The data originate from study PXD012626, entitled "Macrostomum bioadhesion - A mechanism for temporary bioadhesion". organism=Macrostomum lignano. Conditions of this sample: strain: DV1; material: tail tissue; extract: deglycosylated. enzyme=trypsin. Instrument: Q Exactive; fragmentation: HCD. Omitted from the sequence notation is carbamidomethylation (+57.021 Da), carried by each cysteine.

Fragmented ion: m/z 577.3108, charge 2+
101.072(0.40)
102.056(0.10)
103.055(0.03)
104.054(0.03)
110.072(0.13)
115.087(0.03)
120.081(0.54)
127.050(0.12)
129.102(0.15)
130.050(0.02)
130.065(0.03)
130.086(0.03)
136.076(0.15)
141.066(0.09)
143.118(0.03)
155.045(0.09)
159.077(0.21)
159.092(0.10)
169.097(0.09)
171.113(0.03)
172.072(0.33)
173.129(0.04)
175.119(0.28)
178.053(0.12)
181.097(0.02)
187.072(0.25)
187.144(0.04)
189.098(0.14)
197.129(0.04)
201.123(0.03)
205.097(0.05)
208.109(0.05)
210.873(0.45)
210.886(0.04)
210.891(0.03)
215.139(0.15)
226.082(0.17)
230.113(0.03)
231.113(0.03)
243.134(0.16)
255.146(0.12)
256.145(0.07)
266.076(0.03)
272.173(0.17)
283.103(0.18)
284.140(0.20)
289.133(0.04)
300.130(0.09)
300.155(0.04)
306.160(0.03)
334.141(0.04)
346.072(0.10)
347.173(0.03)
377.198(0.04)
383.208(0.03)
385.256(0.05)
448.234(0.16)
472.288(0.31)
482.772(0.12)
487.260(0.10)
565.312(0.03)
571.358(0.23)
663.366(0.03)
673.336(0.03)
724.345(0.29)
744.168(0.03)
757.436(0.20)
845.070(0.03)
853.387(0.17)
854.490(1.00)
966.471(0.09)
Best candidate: GNQPWVSLPR - 99%
Chemical formula: C52H80N16O14; Explained intensity: 42%; Cleavages seen: 8 of 9; Observed mass: 1152.607 Da; Order not fixed by the main ion series: G1-N2
Ions assigned: 101.072 imm Q; 155.045 b2-NH3; 159.092 imm W; 172.072 b2; 175.119 y1; 255.146 y2-NH3; 272.173 y2; 283.103 b3-NH3; 300.130 b3; 383.208 internal PWV; 385.256 y3; 472.288 y4; 482.772 y8-H2O++; 571.358 y5; 757.436 y6; 854.490 y7